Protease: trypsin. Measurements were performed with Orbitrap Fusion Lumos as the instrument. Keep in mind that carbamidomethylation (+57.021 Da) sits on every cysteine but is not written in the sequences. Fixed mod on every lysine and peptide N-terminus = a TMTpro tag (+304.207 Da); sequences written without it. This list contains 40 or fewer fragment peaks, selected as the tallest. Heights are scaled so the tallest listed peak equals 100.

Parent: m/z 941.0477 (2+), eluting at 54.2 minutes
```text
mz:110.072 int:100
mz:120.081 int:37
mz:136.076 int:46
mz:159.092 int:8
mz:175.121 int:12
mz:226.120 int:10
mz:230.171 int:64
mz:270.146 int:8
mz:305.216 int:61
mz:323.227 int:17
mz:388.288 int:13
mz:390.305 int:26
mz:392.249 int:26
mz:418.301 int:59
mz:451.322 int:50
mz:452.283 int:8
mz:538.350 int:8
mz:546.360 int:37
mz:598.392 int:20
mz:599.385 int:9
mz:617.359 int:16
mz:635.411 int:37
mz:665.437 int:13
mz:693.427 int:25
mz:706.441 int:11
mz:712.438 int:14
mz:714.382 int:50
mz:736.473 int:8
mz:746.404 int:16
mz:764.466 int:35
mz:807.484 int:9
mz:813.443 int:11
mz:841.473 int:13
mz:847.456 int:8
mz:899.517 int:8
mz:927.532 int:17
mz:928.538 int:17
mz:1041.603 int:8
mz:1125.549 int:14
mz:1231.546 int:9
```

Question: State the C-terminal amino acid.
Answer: K = lysine.

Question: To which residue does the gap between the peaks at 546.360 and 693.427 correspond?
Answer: Spacing 147.067 -> phenylalanine (F), residue mass 147.068.

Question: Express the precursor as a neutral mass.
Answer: 1880.081 Da, i.e. (m/z − 1.00728) × 2.

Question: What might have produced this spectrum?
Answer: LQFAYLENFK
Assignment confidence: high
Alternative assignments: n/a

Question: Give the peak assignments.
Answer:
Imm-F: 120.081
Imm-Y: 136.076
intact tag: 305.216
a1: 390.305
b1: 418.301
y1: 451.322
b2: 546.360
y2: 598.392
a3: 665.437
b3: 693.427
y3: 712.438
a4: 736.473
b4: 764.466
y4: 841.473
b5: 927.532
b5 13C: 928.538
Likely interfering peptide: SPQETYDVYCYVDHLDGDVFHITAPSK (4+, m/z 941.98): b3 617.359, y3 635.411, y4 706.441, b4 746.404, b5 847.456, b7 1125.549